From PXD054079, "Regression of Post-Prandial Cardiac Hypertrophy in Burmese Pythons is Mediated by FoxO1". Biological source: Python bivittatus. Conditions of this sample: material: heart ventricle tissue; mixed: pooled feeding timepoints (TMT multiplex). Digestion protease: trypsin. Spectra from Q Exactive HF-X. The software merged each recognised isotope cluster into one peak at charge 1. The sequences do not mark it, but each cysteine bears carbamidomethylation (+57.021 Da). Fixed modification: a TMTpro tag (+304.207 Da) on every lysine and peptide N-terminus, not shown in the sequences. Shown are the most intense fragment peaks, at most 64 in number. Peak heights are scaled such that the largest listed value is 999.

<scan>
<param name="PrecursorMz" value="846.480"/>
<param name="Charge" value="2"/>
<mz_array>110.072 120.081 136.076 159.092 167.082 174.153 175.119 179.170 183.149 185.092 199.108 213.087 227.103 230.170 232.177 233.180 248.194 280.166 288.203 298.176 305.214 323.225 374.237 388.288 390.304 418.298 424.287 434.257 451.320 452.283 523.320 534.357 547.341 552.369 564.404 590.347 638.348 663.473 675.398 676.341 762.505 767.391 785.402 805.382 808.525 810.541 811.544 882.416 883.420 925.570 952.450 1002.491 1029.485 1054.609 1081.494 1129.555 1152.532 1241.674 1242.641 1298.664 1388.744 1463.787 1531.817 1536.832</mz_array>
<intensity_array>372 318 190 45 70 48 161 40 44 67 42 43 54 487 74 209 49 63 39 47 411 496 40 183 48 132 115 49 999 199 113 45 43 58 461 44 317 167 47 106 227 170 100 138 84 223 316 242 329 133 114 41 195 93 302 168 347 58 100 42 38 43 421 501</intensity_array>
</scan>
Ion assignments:
451.320,y1 +K
564.404,y2 +L
663.473,y3 +V
810.541,y4 +F
925.570,y5 +N(deam)
1054.609,y6 +E
452.283,b1 +F
523.320,b2 +A
638.348,b3 +D
767.391,b4 +E
882.416,b5 +N(deam)
1029.485,b6 +F
424.287,a1
120.081,Imm-F
305.214,whole tag
Best hit: FADEN(deam)FVLK
Est. probability: 99%
Explained intensity: 38%; Cleavages seen: 8 of 8; Taxon: Python bivittatus; Order taken from the database: none